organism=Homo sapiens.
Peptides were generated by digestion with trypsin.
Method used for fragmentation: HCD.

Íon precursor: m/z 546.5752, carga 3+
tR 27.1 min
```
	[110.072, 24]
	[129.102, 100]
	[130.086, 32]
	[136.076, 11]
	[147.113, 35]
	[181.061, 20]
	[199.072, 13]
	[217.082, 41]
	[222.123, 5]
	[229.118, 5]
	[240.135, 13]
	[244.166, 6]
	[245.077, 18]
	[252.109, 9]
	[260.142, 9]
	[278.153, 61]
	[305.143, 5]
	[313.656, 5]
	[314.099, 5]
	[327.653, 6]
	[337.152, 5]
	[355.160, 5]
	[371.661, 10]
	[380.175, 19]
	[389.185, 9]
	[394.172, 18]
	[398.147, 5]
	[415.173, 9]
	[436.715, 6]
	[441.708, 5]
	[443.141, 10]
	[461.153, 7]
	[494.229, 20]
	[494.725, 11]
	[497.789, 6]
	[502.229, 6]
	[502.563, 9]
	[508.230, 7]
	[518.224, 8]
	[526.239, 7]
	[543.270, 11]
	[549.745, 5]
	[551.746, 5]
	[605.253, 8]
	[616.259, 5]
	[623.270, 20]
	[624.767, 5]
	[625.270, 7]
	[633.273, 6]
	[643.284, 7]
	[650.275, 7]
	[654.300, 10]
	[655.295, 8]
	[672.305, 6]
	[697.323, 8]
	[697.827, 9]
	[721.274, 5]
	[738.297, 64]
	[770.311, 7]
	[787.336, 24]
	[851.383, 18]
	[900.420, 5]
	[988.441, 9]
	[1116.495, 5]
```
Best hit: DEKYNHIDESEMK - 0.99
Chemical formula: C68H104N18O27S; Matched intensity: 76%; Cleavages seen: 11 of 12; Protein match: Heat shock protein 105 kDa (HSPH1, Q92598); Residues: 737-749; Organism: Homo sapiens; Precursor neutral mass: 1636.704 Da
What each peak is:
H immonium	110.072
y1-H2O	129.102
y1-NH3	130.086
Y immonium	136.076
y1	147.113
a2	217.082
int(ID)	229.118
b2	245.077
int(NH)	252.109
y2-H2O	260.142
y2	278.153
b3-H2O	355.160
y3-H2O	389.185
b6++	394.172
int(YNH)	415.173
b7-H2O++	441.708
int(DESE)	461.153
y4	494.229
y8++	494.725
b8++	508.230
b4-H2O	518.224
int(KYNH)	543.270
y9++	551.746
b10++	616.259
y5	623.270
y10-NH3++	624.767
y10-NH3++ iso1	625.270
y10++	633.273
b5	650.275
y11++	697.323
y11++ iso1	697.827
y6-NH3	721.274
y6	738.297
b6-NH3	770.311
b6	787.336
y7	851.383
b7	900.420
y8	988.441